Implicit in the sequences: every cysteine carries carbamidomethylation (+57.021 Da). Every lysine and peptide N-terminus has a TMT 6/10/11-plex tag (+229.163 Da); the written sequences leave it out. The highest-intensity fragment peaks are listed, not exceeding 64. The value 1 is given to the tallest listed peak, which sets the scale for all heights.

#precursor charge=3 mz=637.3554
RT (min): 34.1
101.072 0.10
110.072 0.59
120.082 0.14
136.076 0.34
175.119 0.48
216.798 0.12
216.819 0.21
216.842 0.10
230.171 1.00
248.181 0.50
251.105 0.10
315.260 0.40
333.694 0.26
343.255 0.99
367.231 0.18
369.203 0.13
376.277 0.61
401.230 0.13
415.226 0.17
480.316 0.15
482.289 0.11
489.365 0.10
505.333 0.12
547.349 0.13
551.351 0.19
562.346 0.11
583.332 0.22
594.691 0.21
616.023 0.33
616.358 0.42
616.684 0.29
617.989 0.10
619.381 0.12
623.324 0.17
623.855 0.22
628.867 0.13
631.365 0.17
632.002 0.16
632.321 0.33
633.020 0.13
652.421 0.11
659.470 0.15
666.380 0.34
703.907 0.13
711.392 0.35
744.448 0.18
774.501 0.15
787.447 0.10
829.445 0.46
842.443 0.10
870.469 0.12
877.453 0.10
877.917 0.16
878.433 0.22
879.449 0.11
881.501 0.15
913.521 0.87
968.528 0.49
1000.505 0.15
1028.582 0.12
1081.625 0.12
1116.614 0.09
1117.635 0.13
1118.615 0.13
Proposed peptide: HIAN(+0.98)YISGIQTIGHR (secure, 99%)
Molecular formula: C82[13C]4H137N24[15N]O24 | Precursor mass error: +3.7 ppm | Matched intensity: 38% | Cleavages seen: 12 of 14 | Precursor neutral mass: 1909.044 Da
Assignments:
101.072 0.10 "immonium Q"
110.072 0.59 "immonium H"
120.082 0.14 "?"
136.076 0.34 "immonium Y"
175.119 0.48 "y1"
216.798 0.12 "?"
216.819 0.21 "?"
216.842 0.10 "?"
230.171 1.00 "tag ion"
248.181 0.50 "?"
251.105 0.10 "?"
315.260 0.40 "?"
333.694 0.26 "b4^2"
343.255 0.99 "?"
367.231 0.18 "b1"
369.203 0.13 "y3"
376.277 0.61 "?"
401.230 0.13 "?"
415.226 0.17 "b5^2"
480.316 0.15 "b2"
482.289 0.11 "y4"
489.365 0.10 "?"
505.333 0.12 "?"
547.349 0.13 "?"
551.351 0.19 "b3"
562.346 0.11 "?"
583.332 0.22 "y5"
594.691 0.21 "?"
616.023 0.33 "?"
616.358 0.42 "?"
616.684 0.29 "?"
617.989 0.10 "?"
619.381 0.12 "?"
623.324 0.17 "?"
623.855 0.22 "?"
628.867 0.13 "?"
631.365 0.17 "?"
632.002 0.16 "?"
632.321 0.33 "?"
633.020 0.13 "?"
652.421 0.11 "?"
659.470 0.15 "?"
666.380 0.34 "b4"
703.907 0.13 "?"
711.392 0.35 "y6"
744.448 0.18 "?"
774.501 0.15 "?"
787.447 0.10 "?"
829.445 0.46 "b5"
842.443 0.10 "?"
870.469 0.12 "?"
877.453 0.10 "?"
877.917 0.16 "?"
878.433 0.22 "?"
879.449 0.11 "?"
881.501 0.15 "y8"
913.521 0.87 "?"
968.528 0.49 "y9"
1000.505 0.15 "?"
1028.582 0.12 "?"
1081.625 0.12 "y10"
1116.614 0.09 "?"
1117.635 0.13 "?"
1118.615 0.13 "?"

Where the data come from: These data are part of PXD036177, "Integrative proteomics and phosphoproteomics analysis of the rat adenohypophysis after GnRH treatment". The sample was taken from Rattus norvegicus. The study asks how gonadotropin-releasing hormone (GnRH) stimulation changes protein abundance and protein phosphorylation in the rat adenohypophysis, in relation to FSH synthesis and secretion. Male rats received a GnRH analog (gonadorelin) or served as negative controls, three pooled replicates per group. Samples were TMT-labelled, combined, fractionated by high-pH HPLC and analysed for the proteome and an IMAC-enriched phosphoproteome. Conditions of this sample: material: adenohypophysis; multiplexed conditions: negative control and GnRH (gonadorelin) treated. The sample was digested using trypsin. For these measurements the instrument was Q Exactive HF and fragmentation was done by HCD.